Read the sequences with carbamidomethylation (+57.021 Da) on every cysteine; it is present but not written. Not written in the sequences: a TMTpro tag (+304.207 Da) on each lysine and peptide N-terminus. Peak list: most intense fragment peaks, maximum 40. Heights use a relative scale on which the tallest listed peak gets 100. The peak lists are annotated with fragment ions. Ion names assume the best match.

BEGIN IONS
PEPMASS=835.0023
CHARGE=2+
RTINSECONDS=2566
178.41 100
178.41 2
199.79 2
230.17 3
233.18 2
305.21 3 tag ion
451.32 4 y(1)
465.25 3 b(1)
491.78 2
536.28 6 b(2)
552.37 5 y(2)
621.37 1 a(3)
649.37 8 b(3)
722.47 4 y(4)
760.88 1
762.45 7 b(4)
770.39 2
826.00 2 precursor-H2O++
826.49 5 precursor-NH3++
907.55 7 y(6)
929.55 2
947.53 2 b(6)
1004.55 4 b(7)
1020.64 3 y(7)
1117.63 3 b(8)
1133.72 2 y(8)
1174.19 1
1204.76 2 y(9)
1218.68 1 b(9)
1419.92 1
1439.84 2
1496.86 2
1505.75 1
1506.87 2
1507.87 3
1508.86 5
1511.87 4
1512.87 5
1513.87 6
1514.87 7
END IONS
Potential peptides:
#1 CAIIANGITK (0.99)
Formula: C61[13C]14H131N15[15N]4O20S | Calculated mass: 1667.9890 Da | Source protein: Succinate--CoA ligase [GDP-forming] subunit beta, mitochondrial (SUCLG2, Q96I99) | Protein positions: 369-378 | Measured neutral mass: 1667.990 Da | Stretches of unproven order: A5-N6

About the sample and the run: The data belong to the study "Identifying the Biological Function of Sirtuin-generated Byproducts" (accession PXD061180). The sample was prepared from Homo sapiens. Sample conditions: strain: HCT116; material: cell lysate; extract: soluble fraction after 48-58 °C heat gradient; multiplexed treatments: water control, O-acetyl-ADP-ribose, ADP-ribose, nicotinamide, NAD, AMP (1 mM each). Digestion of the proteins employed trypsin. Fragment spectra were generated by HCD and measured on Orbitrap Fusion Lumos.